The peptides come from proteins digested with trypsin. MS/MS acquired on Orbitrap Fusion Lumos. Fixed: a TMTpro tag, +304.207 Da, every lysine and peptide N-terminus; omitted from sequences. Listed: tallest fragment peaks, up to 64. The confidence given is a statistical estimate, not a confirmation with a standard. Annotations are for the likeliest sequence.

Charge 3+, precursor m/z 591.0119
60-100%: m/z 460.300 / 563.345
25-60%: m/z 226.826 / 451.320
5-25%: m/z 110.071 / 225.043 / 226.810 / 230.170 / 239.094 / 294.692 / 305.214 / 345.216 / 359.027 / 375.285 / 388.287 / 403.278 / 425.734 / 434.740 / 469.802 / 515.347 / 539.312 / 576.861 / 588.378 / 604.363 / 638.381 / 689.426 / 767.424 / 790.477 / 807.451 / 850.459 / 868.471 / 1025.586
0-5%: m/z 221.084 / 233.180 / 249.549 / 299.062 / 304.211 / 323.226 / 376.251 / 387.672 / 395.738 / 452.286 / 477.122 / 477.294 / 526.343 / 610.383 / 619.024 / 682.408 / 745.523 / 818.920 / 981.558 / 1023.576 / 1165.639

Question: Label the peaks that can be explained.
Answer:
110.071 → immonium H
294.692 → y2^2
305.214 → tag ion
345.216 → y3^2
395.738 → y4^2
451.320 → y1
452.286 → y5^2
539.312 → b2
588.378 → y2
610.383 → a3
638.381 → b3
689.426 → y3
767.424 → b4
790.477 → y4
850.459 → b5-H2O
868.471 → b5
981.558 → b6
1165.639 → b8-H2O

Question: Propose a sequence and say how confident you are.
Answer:
#1 SFVETLTTHK (0.99)

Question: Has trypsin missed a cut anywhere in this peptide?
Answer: Count: 0.

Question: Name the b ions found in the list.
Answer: b2, b3, b4, b5 and b6.